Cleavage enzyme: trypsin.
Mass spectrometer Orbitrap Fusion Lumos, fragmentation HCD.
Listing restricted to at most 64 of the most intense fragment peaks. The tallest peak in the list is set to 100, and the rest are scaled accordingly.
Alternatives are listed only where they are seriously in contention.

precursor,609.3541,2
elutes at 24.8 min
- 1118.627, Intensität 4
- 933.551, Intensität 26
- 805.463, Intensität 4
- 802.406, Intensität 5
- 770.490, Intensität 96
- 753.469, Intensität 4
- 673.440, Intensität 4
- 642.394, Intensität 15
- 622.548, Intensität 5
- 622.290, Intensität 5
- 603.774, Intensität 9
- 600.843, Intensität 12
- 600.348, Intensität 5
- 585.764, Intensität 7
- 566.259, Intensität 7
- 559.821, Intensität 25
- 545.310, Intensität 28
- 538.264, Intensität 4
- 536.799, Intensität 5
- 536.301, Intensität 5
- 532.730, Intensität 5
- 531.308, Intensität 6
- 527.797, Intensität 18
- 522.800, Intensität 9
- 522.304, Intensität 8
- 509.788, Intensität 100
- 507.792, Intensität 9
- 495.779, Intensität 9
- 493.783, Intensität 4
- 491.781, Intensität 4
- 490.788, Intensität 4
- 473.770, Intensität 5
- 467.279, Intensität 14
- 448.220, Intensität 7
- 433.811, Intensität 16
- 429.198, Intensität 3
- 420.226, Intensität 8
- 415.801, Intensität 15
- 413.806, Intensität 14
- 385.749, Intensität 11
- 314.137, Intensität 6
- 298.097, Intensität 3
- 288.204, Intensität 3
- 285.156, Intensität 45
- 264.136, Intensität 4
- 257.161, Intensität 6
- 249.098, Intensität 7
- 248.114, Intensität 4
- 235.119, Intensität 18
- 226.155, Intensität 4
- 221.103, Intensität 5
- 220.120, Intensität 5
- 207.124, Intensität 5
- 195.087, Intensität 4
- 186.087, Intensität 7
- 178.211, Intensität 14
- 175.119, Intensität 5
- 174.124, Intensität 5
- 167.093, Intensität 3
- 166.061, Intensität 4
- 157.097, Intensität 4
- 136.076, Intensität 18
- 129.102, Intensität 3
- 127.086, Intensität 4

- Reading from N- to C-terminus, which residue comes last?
  Lysine [K].

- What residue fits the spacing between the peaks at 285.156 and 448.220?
  Subtraction gives 163.064, which matches the residue mass of tyrosine (Y) (163.063).

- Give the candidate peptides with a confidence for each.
  VGQYPKELRK (firm)

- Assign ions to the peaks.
  673.44,y5
770.49,y6
385.75,y6^2+
933.55,y7
467.28,y7^2+
531.31,y8^2+
1118.63,y9
559.82,y9^2+
157.10,b2
285.16,b3
448.22,b4
802.41,b7
536.30,b9^2+
753.47,y6-NH3
522.30,y8-H2O^2+
522.80,y8-NH3^2+
129.10,a2
257.16,a3
420.23,a4
600.35,parent-H2O^2+
600.84,parent-NH3^2+
186.09,internal GQ
226.16,internal PK
136.08,immonium Y
536.80,b9^2+ isotope

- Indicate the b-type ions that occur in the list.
  b2, b3, b4, b7 and b9.

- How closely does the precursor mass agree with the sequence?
  Using the theoretical m/z of 609.3537, one obtains an error of +0.7 ppm.